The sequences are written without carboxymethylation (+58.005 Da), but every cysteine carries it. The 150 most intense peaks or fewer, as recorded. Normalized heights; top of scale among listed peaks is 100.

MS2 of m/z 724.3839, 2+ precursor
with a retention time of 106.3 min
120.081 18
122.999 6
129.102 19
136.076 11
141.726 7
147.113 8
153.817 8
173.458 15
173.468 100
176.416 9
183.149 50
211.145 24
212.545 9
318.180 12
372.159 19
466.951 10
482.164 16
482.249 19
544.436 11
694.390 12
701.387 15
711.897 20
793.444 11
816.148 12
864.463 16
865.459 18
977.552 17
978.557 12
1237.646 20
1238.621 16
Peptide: PICVLYVQGVGNK
How sure: very strong
Chemical formula: C65H106N16O19S | Error: -0.6 ppm | Share of listed intensity explained: 41% | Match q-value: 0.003 | From protein: Copine-8 (CPNE8, Q86YQ8) | Organism: Homo sapiens | Observed mass: 1446.753 Da | Peptide ends: one end was not made by the enzyme
Peak labels: y1-H2O = 129.10 | imm. Y = 136.08 | y1 = 147.11 | a2 = 183.15 | b2 = 211.15 | y3 = 318.18 | b3 = 372.16 | y7 = 701.39 | y8 = 864.46 | y9 = 977.55 | y9 iso1 = 978.56 | y11 = 1237.65

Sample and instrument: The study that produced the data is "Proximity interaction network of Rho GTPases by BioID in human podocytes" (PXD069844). Species of origin: Homo sapiens. Sample conditions: material: immortalized podocytes, streptavidin pulldown; treatment: BioID bait Rac1; genotype: wild type. Digestion enzyme: trypsin. Measured on Orbitrap Fusion.